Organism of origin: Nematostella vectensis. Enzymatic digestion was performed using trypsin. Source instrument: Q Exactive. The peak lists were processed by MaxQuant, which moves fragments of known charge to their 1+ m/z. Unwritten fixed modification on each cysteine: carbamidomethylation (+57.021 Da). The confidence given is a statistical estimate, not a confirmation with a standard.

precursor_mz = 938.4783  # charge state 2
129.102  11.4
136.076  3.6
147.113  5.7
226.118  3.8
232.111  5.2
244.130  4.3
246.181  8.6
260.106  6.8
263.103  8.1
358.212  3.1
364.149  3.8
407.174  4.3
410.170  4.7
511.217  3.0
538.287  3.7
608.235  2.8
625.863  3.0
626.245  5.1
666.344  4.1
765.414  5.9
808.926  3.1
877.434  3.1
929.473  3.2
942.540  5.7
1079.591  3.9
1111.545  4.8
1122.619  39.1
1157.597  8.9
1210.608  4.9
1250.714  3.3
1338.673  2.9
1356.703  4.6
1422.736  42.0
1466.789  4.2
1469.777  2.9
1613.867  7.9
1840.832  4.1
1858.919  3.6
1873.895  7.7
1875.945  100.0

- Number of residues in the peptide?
  Length: 15 residues.

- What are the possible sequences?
  FDFTDKPFIVQYEVK
ID confidence: almost certain, 99%

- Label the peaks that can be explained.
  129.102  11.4 y1-H2O
136.076  3.6 imm. Y
147.113  5.7 y1
226.118  3.8 unknown
232.111  5.2 unknown
244.130  4.3 unknown
246.181  8.6 y2
260.106  6.8 unknown
263.103  8.1 b2
358.212  3.1 internal-PFI
364.149  3.8 internal-DFT
407.174  4.3 unknown
410.170  4.7 b3
511.217  3.0 b4
538.287  3.7 y4
608.235  2.8 b5-H2O
625.863  3.0 y10 2+
626.245  5.1 b5
666.344  4.1 y5
765.414  5.9 y6
808.926  3.1 unknown
877.434  3.1 unknown
929.473  3.2 p-H2O 2+
942.540  5.7 unknown
1079.591  3.9 unknown
1111.545  4.8 b9
1122.619  39.1 y9
1157.597  8.9 unknown
1210.608  4.9 b10
1250.714  3.3 y10
1338.673  2.9 b11
1356.703  4.6 unknown
1422.736  42.0 unknown
1466.789  4.2 y12
1469.777  2.9 unknown
1613.867  7.9 y13
1840.832  4.1 unknown
1858.919  3.6 unknown
1873.895  7.7 unknown
1875.945  100.0 p

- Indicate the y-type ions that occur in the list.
  y1, y2, y4, y5, y6, y9, y10, y12 and y13.

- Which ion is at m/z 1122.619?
  The identity of the m/z 1122.619 peak is y9: the last 9 residues (PFIVQYEVK), charge 1+.